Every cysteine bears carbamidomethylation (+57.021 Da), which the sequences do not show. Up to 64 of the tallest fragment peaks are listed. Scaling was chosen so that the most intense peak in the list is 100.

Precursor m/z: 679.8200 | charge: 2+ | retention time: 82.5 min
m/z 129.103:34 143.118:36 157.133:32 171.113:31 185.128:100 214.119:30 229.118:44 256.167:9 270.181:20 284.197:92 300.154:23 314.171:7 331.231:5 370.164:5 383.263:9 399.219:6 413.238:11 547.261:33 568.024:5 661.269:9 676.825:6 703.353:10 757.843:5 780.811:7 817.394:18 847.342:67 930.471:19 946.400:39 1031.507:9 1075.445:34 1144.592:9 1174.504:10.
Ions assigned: 143.118 [AV-CO internal], 157.133 [a2], 171.113 [AV internal], 185.128 [b2], 229.118 [VE internal], 284.197 [b3], 300.154 [AVE internal], 399.219 [AVEV internal], 413.238 [b4], 661.269 [y4], 847.342 [y6], 946.400 [y7], 1075.445 [y8], 1174.504 [y9]
Assignment: IAVEVGEYCYR (prob. 99%)
Modified residues: only the fixed ones
Chemical formula: C60H91N15O19S
Theoretical neutral mass: 1357.6336 Da
Precursor error: -6.0 ppm
Explained intensity: 69%
Bonds covered: 5 of 10
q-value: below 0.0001
From protein: Malic enzyme (men-1, Q9U296)
Position in protein: 552-562
Neutral mass: 1357.625 Da
Residues the ladder does not order: I1-A2, G6-E7, Y8-R11

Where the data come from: Sample from Caenorhabditis elegans. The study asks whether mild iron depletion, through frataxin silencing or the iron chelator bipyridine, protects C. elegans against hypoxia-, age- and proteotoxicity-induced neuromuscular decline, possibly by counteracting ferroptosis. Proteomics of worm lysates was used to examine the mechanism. Recorded for this sample: material: whole worms; extract: tryptic digest of worm lysate. The sample was digested using trypsin. Spectra were acquired on Q Exactive.